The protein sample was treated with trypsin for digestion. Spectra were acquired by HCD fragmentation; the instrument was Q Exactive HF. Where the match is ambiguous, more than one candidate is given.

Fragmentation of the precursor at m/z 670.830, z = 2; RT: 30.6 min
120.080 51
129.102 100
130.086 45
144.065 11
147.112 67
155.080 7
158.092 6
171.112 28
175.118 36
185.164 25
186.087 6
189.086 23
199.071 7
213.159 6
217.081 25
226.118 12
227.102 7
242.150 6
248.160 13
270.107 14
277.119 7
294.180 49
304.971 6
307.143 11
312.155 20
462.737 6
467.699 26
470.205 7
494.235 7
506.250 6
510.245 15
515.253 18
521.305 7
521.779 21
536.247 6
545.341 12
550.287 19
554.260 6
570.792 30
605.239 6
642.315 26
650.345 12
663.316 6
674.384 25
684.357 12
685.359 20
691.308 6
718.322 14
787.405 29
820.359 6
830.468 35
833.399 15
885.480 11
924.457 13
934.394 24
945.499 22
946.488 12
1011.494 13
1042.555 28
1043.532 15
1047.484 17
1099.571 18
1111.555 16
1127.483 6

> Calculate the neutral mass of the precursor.
M = (m/z − 1.00728) × 2 = 1339.645 Da.

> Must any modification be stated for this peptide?
No, none.

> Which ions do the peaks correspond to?
y1 at 147.112 | y2 at 294.180 | y4 at 521.305 | y5 at 650.345 | y6 at 787.405 | y7 at 924.457 | y7^2 at 462.737 | y8 at 1011.494 | y8^2 at 506.250 | b2 at 217.081 | b5 at 554.260 | b6 at 691.308 | b7 at 820.359 | b8 at 934.394 | b8^2 at 467.699 | b9 at 1047.484 | y1-H2O at 129.102 | y1-NH3 at 130.086 | b2-H2O at 199.071 | b3-H2O at 312.155 | b5-H2O at 536.247 | a2 at 189.086 | a6 at 663.316 | int(HENI) at 494.235 | imm(F) at 120.080

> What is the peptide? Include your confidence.
1. DTLSHHENIFK (near certain, 99%)

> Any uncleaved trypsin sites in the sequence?
No missed cleavages.

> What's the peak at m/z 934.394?
The peak at m/z 934.394 is b8: the first 8 residues (DTLSHHEN), charge 1+.

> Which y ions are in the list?
y1, y2, y4, y5, y6, y7 and y8.